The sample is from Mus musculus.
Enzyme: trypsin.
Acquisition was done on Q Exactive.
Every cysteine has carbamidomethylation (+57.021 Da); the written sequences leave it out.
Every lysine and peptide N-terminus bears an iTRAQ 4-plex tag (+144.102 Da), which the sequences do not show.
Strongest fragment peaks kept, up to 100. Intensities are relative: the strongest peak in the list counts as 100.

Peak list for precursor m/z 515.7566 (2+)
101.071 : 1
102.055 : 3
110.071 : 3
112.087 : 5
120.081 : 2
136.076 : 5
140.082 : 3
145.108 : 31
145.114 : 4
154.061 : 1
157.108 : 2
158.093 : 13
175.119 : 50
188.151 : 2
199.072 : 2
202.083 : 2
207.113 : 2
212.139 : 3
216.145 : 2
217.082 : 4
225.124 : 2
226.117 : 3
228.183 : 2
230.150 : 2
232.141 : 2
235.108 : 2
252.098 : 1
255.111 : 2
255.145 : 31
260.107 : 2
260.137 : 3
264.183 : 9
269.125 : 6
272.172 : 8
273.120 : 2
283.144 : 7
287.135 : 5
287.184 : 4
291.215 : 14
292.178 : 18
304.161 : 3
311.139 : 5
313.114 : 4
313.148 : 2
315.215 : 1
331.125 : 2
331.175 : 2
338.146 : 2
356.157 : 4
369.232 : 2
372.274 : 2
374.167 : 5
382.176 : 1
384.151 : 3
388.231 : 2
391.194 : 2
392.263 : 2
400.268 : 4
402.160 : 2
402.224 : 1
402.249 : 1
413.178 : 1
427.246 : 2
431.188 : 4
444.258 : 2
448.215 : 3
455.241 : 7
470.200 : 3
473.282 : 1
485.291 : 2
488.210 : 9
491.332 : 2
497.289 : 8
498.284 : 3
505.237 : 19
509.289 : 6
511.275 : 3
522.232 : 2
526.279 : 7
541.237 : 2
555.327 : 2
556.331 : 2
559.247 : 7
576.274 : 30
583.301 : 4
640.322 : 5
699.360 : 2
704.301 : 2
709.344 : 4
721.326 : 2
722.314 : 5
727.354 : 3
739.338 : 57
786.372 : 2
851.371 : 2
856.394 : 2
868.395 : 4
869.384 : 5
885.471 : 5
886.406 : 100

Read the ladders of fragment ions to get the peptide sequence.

Precursor: m/z 515.7566; charge: 2+; neutral mass: 1029.499 Da.

y-ion ladder, read starting at the C-terminus, from H2O plus a proton (19.018):
y1 175.119: +156.101 = R
y2 304.161: +129.042 = E
y3 391.194: +87.033 = S
y4 448.215: +57.021 = G
y5 505.237: +57.022 = G
y6 576.274: +71.037 = A
y7 739.338: +163.064 = Y
From the end of the y ladder to the whole peptide (MH+): 291.17 = F with the terminal +144.10

Take a proton (1.007) as the start and read the b series from the N-terminus:
b1 292.178: +291.171 = F with the terminal +144.10
b2 455.241: +163.063 = Y
b3 526.279: +71.038 = A
b4 583.301: +57.022 = G
b5 640.322: +57.021 = G
b6 727.354: +87.032 = S
b7 856.394: +129.040 = E
Spacing between the final b ion and MH+ minus water: 156.10 = R

The matching peptide is FYAGGSER; 1029.500 Da is its calculated mass.

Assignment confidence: confident, 99%
Fragment annotation:
y1 175.119
y2 304.161
y3 391.194
y4 448.215
y5 505.237
y6 576.274
y7 739.338
b1 292.178
b2 455.241
b3 526.279
b4 583.301
b5 640.322
b6 727.354
b7 856.394
y1-H2O 157.108
y1-NH3 158.093
y2-NH3 287.135
y3-NH3 374.167
y4-NH3 431.188
y5-NH3 488.210
y6-NH3 559.247
y7-H2O 721.326
y7-NH3 722.314
b6-H2O 709.344
a1 264.183
a2 427.246
a3 498.284
a6 699.360
internal SE-H2O 199.072
internal GGS 202.083
internal YA-CO 207.113
internal SE 217.082
internal YA 235.108
internal AGGS 273.120
internal GGSE 331.125
immonium E 102.055
immonium R-NH3 112.087
immonium F 120.081
immonium Y 136.076
intact tag 145.108